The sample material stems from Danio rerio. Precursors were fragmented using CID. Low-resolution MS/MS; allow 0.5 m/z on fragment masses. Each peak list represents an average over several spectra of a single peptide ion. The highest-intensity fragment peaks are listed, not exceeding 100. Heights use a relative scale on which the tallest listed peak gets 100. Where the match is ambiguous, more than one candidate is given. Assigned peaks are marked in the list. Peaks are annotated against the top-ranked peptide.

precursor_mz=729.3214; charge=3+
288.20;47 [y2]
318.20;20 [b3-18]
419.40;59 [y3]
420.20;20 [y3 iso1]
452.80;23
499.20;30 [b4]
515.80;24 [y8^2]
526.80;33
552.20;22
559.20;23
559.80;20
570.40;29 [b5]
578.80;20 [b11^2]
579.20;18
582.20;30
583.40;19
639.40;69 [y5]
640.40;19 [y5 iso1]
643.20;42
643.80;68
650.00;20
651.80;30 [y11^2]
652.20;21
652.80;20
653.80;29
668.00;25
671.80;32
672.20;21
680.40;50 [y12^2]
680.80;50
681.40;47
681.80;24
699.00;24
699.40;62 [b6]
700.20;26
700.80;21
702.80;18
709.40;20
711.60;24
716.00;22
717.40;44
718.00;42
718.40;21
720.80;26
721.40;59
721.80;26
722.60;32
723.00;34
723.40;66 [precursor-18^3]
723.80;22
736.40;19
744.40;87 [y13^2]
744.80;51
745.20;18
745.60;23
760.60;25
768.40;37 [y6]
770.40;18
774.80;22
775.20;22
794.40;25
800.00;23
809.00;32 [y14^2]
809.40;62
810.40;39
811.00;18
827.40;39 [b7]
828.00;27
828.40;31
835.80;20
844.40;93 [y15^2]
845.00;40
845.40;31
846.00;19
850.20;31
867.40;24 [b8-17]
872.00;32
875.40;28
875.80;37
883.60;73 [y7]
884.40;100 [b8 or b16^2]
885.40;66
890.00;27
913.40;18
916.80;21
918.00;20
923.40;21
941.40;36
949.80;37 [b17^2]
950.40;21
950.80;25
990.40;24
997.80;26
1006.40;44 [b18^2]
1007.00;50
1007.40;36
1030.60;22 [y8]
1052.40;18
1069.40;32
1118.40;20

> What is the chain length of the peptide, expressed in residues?
Residues: 19.

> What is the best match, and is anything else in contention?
{"TSFYAEQGGQSFDEGYMLR": "99%"}

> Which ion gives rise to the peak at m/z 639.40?
mz=639.40; ion=y5; description=the last 5 residues (GYMLR), charge 1+